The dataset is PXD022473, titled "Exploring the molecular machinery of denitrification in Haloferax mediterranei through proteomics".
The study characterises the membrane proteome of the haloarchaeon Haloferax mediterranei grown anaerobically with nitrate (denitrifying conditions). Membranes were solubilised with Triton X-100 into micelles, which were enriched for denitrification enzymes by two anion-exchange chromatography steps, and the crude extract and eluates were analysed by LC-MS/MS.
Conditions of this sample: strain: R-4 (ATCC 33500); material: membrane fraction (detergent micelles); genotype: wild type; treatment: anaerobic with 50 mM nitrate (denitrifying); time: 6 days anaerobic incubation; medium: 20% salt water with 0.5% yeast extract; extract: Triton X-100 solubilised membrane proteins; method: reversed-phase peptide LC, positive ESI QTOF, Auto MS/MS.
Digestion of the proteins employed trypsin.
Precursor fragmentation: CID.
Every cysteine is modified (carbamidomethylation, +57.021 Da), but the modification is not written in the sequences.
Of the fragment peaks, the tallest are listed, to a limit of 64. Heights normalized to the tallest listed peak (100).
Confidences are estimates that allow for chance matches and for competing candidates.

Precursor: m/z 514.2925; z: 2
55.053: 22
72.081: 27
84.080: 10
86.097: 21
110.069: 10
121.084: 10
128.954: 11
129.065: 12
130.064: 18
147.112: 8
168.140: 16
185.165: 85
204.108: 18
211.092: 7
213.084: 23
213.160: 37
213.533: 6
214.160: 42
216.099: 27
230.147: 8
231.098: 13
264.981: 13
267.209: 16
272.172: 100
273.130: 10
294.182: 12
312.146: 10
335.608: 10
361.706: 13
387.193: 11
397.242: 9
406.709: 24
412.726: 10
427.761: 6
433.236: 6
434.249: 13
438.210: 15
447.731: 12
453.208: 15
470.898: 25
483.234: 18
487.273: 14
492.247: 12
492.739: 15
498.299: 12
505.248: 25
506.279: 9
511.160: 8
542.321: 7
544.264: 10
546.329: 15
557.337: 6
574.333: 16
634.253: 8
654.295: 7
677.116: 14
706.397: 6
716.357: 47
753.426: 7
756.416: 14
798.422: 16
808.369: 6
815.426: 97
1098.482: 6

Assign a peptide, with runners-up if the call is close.
VIVTEVDPR [0.98]

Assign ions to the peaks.
272.172  y2
815.426  y7
185.165  a2
716.357  y6
213.160  b2
72.081  V immonium
86.097  L/I immonium
756.416  b7
542.321  b5

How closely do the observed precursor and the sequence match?
Calculated m/z: 514.2928; error: -0.5 ppm.

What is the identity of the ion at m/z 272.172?
The ion y2 gives the peak at m/z 272.172; it corresponds to the last 2 residues (PR), charge 1+.